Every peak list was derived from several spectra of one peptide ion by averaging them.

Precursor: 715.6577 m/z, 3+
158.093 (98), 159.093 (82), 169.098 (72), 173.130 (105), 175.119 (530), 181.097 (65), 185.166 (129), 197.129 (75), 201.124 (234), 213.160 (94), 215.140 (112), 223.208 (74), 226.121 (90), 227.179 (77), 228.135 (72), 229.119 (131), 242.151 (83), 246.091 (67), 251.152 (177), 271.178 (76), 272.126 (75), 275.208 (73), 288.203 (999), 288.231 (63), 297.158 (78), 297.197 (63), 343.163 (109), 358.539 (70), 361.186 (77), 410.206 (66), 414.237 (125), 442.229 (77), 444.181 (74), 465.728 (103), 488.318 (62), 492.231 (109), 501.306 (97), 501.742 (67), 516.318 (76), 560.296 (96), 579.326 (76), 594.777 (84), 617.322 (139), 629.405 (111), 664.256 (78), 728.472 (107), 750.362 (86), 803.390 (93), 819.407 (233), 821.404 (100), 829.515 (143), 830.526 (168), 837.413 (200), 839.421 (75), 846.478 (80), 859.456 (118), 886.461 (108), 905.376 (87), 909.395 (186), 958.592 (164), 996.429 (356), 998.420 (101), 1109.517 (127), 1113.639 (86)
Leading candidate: QGGEYEASTLISC[Carbamidomethyl]SGLMADR (prob. 90%)
Mods: carbamidomethylation on C13; Chemical formula: C87H141N25O34S2; Calculated mass: 2143.9514 Da; Cleavages seen: 7 of 19; Source protein: L-2-hydroxyglutarate dehydrogenase (lhgD, P37339)
Labelled peaks:
a2	158.093
y1	175.119
y3²⁺	181.097
y3	361.186
y4	492.231
b6	664.256
b9-H2O	905.376
y8	909.395
y9	996.429
y10	1109.517

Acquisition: This sample is of Escherichia coli origin. Fragmentation mode: HCD.